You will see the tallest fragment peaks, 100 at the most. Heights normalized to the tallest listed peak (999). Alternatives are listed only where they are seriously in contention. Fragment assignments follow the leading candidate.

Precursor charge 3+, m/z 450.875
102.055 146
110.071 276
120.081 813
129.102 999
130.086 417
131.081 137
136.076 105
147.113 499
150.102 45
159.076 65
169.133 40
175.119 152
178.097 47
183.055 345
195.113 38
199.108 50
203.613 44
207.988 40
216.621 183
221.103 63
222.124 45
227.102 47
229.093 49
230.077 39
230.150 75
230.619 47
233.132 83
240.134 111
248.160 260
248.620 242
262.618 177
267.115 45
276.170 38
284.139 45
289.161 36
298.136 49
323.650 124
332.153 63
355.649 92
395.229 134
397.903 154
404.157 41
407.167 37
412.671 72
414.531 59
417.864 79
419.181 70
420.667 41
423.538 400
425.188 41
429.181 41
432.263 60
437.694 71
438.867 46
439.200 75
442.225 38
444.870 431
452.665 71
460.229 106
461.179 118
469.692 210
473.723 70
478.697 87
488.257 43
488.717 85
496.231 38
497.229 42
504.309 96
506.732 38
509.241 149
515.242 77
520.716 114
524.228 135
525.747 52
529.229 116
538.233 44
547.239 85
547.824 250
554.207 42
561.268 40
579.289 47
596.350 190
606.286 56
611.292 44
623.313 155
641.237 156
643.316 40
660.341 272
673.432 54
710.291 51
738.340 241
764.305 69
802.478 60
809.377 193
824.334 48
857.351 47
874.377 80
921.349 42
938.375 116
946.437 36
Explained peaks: 102.055 -> a1, 110.071 -> immonium H, 120.081 -> immonium F, 129.102 -> y1-H2O, 130.086 -> y1-NH3, 147.113 -> y1, 229.093 -> internal NN, 230.077 -> internal DN, 230.150 -> a2, 240.134 -> b2-H2O, 248.160 -> y2, 262.618 -> b4-H2O(2+), 298.136 -> b5-H2O(2+), 355.649 -> b6-H2O(2+), 395.229 -> y3, 412.671 -> b7-H2O(2+), 444.870 -> parent-H2O(3+), 469.692 -> b8-H2O(2+), 473.723 -> y8(2+), 478.697 -> b8(2+), 515.242 -> y9-CH4SO(2+), 524.228 -> b4-H2O, 538.233 -> y9-H2O(2+), 547.239 -> y9(2+), 579.289 -> y10-CH4SO(2+), 606.286 -> y5-NH3, 611.292 -> y10(2+), 623.313 -> y5, 710.291 -> b6-H2O, 738.340 -> y6, 809.377 -> y7, 824.334 -> b7-H2O, 938.375 -> b8-H2O, 946.437 -> y8
ID: EKM[+15.9949]HADNNFTK (99%)
Mods: oxidation on M3
Elemental formula: C56H87N17O20S
Calculated monoisotopic mass: 1349.6034 Da
Explained intensity: 52%
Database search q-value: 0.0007
Source protein: Coiled-coil domain-containing protein 141 (CCDC141, Q6ZP82)
Location: 1347-1357
Species: Homo sapiens
Order not shown by the fragments: none

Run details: The sample was prepared from Homo sapiens. Conditions of this sample: material: right atrium biopsy; clinical group: mitral valve regurgitation; fraction: 1. Protein digestion was performed with trypsin. Acquired on Q Exactive with HCD.